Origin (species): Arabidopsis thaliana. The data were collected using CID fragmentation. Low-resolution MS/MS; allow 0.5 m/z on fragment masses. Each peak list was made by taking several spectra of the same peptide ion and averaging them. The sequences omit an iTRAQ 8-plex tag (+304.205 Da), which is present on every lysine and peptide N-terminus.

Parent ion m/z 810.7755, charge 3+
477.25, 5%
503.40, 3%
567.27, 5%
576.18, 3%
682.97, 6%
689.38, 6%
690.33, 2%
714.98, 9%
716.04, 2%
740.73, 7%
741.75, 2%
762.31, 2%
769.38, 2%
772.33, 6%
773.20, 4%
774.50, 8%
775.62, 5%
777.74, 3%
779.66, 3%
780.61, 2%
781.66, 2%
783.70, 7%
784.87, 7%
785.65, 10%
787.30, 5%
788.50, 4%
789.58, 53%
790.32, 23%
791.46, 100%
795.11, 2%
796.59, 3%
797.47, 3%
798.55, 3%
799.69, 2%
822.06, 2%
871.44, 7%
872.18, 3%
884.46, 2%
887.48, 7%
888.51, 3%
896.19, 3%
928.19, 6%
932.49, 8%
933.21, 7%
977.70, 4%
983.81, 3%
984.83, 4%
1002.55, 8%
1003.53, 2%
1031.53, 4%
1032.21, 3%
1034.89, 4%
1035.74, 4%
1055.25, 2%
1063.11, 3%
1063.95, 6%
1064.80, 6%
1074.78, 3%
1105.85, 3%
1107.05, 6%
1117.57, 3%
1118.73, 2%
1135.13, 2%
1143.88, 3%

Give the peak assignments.
y5 477.25
y7 689.38
y9 887.48
y10 1002.55
y11 1117.57
y15²⁺ 932.49
b2 567.27
b7²⁺ 714.98
b10²⁺ 871.44
y7 13C 690.33
y9 13C 888.51
y10 13C 1003.53
y11 13C 1118.73

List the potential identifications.
M(ox)DKNSIDDVVLVGGSTR (confidence 0.99)

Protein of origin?
Heat shock 70 kDa protein 3 (HSP70-3, O65719), residues 332 to 348.

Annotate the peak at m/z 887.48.
m/z 887.48 is identified as y9, representing the last 9 residues (VVLVGGSTR), charge 1+.